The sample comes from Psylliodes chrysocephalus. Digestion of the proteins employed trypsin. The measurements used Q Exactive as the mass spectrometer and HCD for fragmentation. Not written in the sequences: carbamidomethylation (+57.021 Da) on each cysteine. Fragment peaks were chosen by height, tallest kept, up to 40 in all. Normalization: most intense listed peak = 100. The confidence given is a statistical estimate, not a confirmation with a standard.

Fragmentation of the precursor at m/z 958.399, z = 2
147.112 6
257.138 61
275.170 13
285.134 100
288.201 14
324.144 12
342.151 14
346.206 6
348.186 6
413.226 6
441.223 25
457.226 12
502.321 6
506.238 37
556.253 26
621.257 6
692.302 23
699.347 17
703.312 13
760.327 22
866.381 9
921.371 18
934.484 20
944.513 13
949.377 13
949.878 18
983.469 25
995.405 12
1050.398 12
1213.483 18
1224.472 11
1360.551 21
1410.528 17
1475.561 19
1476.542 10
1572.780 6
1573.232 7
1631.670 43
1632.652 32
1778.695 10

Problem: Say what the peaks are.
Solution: 147.11 = y1, 257.14 = a2, 275.17 = y2, 285.13 = b2, 324.14 = b3-H2O, 342.15 = b3, 346.21 = y3, 413.23 = a4, 441.22 = b4, 506.24 = y4, 556.25 = b5, 621.26 = y5, 692.30 = y6, 703.31 = b6, 866.38 = b7, 921.37 = y8, 949.38 = p-H2O++, 949.88 = p-NH3++, 1050.40 = y9, 1213.48 = y10, 1224.47 = b10, 1360.55 = y11, 1475.56 = y12, 1631.67 = y14

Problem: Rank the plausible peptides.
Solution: {"HFGVDFYENDADCAQK": "near certain"}

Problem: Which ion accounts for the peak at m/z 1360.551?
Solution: m/z 1360.551 corresponds to y11, i.e. the last 11 residues (FYENDADCAQK), charge 1+.

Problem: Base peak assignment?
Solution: That peak, m/z 285.134, is b2: the first 2 residues (HF), charge 1+.

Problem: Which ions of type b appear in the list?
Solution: b2, b3, b4, b5, b6, b7 and b10.